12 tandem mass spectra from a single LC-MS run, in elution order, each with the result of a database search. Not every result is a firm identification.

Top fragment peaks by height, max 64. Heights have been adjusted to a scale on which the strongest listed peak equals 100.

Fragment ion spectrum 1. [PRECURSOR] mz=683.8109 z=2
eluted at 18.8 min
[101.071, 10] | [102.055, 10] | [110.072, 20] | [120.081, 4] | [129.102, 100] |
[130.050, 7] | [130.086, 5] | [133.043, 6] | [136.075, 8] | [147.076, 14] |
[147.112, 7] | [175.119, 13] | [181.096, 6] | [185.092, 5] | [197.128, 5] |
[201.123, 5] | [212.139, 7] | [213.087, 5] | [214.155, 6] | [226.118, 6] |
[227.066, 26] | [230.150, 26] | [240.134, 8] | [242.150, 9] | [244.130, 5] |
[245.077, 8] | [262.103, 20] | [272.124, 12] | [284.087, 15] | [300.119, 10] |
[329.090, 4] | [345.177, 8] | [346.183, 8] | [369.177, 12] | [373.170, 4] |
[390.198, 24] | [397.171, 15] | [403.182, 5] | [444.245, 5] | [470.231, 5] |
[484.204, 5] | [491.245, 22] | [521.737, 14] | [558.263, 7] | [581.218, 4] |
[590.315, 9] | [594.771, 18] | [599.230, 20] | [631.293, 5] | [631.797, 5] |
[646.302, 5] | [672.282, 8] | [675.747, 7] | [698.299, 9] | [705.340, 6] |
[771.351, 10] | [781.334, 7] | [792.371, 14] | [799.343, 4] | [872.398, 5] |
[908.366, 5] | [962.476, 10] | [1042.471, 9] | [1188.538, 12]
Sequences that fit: {"KDDSQSLADDSGK isolated at M+1": "80%", "anything else": "20%"}
Annotated peaks: 147.11 y1, 705.34 y7, 792.37 y8, 244.13 b2, 129.10 y1-18, 130.09 y1-17, 226.12 b2-18, 101.07 imm Q

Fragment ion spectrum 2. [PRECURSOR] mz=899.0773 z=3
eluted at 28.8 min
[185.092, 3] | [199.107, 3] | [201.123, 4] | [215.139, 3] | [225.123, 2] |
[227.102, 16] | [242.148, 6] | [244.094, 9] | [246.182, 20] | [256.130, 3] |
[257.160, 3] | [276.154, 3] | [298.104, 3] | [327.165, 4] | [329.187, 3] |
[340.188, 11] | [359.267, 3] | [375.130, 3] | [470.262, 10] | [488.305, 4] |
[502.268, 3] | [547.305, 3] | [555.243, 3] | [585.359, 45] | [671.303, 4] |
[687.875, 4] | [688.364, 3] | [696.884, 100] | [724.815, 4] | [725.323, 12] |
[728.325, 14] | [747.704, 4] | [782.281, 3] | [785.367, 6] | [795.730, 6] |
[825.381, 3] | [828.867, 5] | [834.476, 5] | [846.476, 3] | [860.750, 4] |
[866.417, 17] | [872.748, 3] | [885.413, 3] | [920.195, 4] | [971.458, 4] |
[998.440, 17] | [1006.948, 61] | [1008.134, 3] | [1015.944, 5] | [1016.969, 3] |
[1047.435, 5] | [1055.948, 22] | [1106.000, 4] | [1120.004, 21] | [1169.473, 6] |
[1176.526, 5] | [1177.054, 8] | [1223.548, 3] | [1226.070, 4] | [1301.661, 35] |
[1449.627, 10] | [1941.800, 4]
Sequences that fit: {"LGADESEEEGRRGS[+79.9663]LSNAGDPEIVK": "60%", "LGADES[+79.9663]EEEGRRGSLSNAGDPEIVK": "25%", "anything else": "15%"}
These differ only in where the modification sits.
Source protein: Nardilysin (NRDC, O43847)
Annotated peaks (top candidate): 246.18 y2, 359.27 y3, 488.31 y4, 585.36 y5, 242.15 b3, 998.44 b19^2, 1055.95 b20^2, 555.24 b6-18, 728.33 b14-98^2, 885.41 b17-98^2, 1006.95 b20-98^2, 1047.44 b20-17^2, 1120.00 b22-98^2, 1176.53 b23-98^2, 1226.07 b24-98^2, 866.42 precursor-98^3, 199.11 internal PE-28, 201.12 internal LS, 227.10 internal PE, 244.09 internal GAD, 340.19 internal PEI

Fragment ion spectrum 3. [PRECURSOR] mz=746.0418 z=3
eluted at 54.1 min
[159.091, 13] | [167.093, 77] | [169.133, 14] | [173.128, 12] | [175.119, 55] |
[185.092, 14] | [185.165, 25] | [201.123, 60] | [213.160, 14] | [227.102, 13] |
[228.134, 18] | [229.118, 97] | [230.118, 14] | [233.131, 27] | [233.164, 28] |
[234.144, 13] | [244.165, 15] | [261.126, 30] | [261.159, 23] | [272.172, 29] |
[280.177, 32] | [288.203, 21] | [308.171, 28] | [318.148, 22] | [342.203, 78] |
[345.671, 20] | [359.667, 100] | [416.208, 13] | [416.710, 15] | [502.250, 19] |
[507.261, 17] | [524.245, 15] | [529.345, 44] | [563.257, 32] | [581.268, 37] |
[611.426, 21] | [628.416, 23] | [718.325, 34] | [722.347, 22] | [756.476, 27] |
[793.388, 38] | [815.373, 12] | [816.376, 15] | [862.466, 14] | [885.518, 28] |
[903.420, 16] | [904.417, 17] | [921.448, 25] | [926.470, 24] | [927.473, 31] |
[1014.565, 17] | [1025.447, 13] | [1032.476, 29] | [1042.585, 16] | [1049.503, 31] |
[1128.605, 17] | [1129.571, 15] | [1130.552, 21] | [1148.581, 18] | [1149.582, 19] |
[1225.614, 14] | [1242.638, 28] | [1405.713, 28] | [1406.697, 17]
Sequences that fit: {"[+57.0215]-HIDSAHLYNNEEQVGLAIR": "45%", "H[+57.0215]IDSAHLYNNEEQVGLAIR": "25%", "anything else": "30%"}
These differ only in where the modification sits.
Annotated peaks (top candidate): 175.12 y1, 288.20 y2, 529.35 y5, 628.42 y6, 756.48 y7, 885.52 y8, 1014.57 y9, 1128.61 y10, 1242.64 y11, 1405.71 y12, 308.17 b2, 581.27 b5, 718.33 b6, 359.67 b6^2, 416.21 b7^2, 1225.61 y11-17, 563.26 b5-18, 167.09 a1, 280.18 a2

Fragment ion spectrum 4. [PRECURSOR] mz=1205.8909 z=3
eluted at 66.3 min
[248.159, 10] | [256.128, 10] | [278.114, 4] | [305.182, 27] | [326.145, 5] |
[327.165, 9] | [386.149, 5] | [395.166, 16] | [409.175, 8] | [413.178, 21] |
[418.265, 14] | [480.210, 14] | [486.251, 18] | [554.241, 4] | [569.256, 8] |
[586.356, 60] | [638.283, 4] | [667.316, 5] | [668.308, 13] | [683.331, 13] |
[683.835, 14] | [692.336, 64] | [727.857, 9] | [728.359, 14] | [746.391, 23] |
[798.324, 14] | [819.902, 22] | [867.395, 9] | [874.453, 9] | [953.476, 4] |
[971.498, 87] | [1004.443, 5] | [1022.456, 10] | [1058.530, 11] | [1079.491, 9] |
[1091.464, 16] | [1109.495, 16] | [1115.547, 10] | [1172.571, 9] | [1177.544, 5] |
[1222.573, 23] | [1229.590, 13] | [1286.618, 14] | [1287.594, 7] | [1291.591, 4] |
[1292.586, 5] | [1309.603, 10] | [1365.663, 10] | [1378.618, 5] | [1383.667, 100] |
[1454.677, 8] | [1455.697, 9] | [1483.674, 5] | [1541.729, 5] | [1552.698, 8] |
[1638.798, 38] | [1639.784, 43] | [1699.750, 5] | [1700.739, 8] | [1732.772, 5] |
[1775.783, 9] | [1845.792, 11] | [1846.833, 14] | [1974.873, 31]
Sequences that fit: no reliable match

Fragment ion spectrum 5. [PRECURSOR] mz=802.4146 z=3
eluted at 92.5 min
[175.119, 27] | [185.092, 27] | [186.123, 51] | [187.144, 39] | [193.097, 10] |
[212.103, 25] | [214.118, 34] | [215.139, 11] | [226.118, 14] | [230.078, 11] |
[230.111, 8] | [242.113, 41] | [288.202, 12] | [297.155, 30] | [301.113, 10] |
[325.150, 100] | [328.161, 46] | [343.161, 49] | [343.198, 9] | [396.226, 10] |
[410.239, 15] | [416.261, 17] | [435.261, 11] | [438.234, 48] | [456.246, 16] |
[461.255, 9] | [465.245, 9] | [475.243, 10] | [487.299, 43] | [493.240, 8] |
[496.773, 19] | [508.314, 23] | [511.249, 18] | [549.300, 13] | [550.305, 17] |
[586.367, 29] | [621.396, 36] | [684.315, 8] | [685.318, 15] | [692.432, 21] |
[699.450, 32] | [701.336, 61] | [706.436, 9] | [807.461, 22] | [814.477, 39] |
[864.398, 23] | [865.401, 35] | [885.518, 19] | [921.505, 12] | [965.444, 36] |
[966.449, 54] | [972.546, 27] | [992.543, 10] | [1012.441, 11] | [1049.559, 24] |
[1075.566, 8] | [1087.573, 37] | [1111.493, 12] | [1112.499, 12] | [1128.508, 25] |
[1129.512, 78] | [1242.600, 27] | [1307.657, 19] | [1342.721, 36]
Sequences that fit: {"KPAATTAKAGDGSSVKEVETYHR isolated at M+2": "30%", "ERGLGGEVPGSHQGPDPYRQLR": "10%", "anything else": "60%"}
More than one peptide fits the precursor and some of the fragments.
Annotated peaks (top candidate): 175.12 y1, 475.24 y3, 1342.72 b15

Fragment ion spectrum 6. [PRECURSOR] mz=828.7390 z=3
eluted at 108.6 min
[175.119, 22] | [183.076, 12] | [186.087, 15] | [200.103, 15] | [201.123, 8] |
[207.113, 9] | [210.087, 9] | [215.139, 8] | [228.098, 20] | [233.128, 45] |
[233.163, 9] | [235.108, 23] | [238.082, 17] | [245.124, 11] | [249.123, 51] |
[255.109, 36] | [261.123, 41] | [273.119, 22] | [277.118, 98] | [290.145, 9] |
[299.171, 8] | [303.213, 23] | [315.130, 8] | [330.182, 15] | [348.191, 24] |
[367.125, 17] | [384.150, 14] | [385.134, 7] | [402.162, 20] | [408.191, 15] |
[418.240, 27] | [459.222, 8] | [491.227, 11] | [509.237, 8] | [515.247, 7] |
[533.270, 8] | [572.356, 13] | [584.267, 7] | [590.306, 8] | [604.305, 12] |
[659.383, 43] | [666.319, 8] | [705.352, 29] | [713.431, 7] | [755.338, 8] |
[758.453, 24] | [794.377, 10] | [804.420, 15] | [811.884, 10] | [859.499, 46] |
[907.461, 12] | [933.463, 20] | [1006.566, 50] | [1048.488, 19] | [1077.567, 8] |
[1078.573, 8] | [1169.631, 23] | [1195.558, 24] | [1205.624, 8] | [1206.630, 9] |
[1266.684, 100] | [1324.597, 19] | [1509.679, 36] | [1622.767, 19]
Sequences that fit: {"[+57.0215]-NTEISFILGQEFDEVTADDRK": "70%", "anything else": "30%"}
Annotated peaks: 303.21 y2, 418.24 y3, 533.27 y4, 604.31 y5, 705.35 y6, 804.42 y7, 933.46 y8, 1048.49 y9, 1195.56 y10, 1324.60 y11, 1509.68 y13, 755.34 y13^2, 1622.77 y14, 811.88 y14^2, 273.12 b2, 402.16 b3, 515.25 b4, 255.11 b2-18, 384.15 b3-18, 385.13 b3-17, 584.27 b5-18, 245.12 a2, 299.17 internal LGQ, 315.13 internal GQE, 330.18 internal ISF-18, 348.19 internal ISF

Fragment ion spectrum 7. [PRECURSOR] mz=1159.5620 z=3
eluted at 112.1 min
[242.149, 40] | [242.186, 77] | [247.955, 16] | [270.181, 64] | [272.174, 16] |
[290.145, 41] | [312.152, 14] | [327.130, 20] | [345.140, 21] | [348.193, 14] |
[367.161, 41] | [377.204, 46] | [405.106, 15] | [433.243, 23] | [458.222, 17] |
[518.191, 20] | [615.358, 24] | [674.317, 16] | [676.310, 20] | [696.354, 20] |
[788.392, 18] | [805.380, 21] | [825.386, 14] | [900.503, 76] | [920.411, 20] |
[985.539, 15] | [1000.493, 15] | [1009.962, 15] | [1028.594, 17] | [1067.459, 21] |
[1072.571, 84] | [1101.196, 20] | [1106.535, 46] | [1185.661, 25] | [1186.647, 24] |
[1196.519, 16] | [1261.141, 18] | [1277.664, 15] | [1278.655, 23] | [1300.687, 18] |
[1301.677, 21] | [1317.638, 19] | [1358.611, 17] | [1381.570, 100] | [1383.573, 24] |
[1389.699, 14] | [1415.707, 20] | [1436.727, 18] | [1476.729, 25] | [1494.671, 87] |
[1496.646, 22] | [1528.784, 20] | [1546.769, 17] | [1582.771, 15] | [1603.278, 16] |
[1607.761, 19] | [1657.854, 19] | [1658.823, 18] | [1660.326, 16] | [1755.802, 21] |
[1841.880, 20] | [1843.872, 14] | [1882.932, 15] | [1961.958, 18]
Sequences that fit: no confident match

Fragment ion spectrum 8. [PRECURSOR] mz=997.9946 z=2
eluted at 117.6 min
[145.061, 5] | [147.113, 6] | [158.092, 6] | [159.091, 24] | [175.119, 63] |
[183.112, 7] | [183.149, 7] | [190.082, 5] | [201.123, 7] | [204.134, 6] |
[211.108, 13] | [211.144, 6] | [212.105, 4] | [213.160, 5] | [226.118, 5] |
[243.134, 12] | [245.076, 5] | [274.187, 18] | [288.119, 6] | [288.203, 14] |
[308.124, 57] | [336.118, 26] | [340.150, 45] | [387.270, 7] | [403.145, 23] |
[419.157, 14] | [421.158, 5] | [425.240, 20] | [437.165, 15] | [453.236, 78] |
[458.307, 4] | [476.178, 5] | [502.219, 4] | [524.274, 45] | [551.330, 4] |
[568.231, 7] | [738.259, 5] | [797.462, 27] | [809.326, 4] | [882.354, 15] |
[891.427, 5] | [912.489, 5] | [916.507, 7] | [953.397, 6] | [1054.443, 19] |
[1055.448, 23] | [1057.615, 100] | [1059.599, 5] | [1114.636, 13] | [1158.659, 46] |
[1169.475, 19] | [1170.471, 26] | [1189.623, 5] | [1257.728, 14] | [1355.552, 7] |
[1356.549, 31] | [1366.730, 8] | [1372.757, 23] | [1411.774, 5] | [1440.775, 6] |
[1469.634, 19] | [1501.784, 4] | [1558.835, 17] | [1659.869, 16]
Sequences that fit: {"[+57.0215]-DYTGEDVTPQNFLAVLR": "65%", "anything else": "35%"}
Annotated peaks: 175.12 y1, 288.20 y2, 387.27 y3, 458.31 y4, 1057.62 y9, 1158.66 y10, 1257.73 y11, 1372.76 y12, 1501.78 y13, 1558.84 y14, 1659.87 y15, 336.12 b2, 437.17 b3, 738.26 b6, 158.09 y1-17, 419.16 b3-18, 476.18 b4-18, 145.06 a1, 308.12 a2, 183.11 internal VT-18, 201.12 internal VT, 213.16 internal VL, 226.12 internal PQ, 245.08 internal ED, 288.12 internal TGE, 403.15 internal TGED

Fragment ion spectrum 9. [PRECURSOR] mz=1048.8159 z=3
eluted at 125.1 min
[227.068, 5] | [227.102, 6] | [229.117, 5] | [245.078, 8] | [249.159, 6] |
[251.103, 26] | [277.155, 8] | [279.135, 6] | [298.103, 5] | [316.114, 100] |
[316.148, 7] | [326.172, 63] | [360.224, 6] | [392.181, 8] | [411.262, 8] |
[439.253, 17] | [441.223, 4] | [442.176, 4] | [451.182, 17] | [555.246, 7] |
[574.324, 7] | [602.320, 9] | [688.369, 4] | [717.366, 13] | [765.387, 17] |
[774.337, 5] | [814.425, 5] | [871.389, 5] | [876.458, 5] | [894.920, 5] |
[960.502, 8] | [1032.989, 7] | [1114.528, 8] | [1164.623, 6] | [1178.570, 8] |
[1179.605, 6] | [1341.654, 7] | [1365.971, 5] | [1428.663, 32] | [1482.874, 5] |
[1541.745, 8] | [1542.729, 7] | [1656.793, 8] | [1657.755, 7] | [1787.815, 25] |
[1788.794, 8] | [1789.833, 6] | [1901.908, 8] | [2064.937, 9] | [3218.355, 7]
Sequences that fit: not identified

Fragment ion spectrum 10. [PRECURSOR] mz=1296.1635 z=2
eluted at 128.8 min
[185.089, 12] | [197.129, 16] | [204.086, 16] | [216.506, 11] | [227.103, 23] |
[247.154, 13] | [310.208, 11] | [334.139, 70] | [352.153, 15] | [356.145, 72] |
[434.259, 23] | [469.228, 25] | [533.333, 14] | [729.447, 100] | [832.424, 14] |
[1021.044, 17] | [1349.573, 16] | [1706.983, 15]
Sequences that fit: {"TSYIPEEIYWGFEFVPVVSLSK isolated at M+1": "60%", "anything else": "40%"}
Annotated peaks: 434.26 y4, 533.33 y5, 729.45 y7, 352.15 b3, 334.14 b3-18, 197.13 internal VP, 227.10 internal PE, 356.15 internal PEE, 469.23 internal IPEE

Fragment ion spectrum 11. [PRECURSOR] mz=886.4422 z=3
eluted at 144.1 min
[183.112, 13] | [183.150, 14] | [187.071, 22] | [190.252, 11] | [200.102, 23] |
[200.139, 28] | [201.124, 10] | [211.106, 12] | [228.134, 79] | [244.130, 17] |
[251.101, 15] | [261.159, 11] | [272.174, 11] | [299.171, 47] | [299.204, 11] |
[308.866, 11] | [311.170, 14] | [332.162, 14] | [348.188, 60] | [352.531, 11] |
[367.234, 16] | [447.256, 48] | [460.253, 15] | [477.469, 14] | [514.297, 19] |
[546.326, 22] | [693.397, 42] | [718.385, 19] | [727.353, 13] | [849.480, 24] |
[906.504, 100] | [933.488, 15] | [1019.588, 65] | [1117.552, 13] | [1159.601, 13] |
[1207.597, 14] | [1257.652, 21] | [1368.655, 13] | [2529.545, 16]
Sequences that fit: {"AWN[+0.9840]GGFSGNLEGEGFILGGVFVVGSGK isolated at M+1": "70%", "AWNGGFSGN[+0.9840]LEGEGFILGGVFVVGSGK isolated at M+1": "15%", "AWNGGFSGNLEGEGFILGGVFVVGSGK isolated at M+2": "5%"}
Either deamidation, or the instrument picked a heavier isotope.
Source protein: Peroxiredoxin-like 2A (PRXL2A, Q9BRX8)
Annotated peaks (top candidate): 348.19 y4, 447.26 y5, 546.33 y6, 693.40 y7, 849.48 y9, 906.50 y10, 1019.59 y11, 228.13 internal LGG, 244.13 internal VGS

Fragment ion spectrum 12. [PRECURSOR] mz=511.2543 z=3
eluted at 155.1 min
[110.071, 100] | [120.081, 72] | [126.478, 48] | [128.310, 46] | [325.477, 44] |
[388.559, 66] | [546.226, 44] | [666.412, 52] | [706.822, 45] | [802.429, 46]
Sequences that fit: unassigned

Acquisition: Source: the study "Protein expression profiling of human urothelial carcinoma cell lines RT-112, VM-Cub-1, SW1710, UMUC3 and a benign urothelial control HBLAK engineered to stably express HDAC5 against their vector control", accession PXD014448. The sample material stems from Homo sapiens. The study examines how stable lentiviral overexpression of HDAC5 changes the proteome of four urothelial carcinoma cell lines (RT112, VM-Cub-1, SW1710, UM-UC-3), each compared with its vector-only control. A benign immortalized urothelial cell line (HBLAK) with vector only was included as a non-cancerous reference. Proteins were cut into peptides with trypsin. Precursors were fragmented using HCD; instrument: Q Exactive.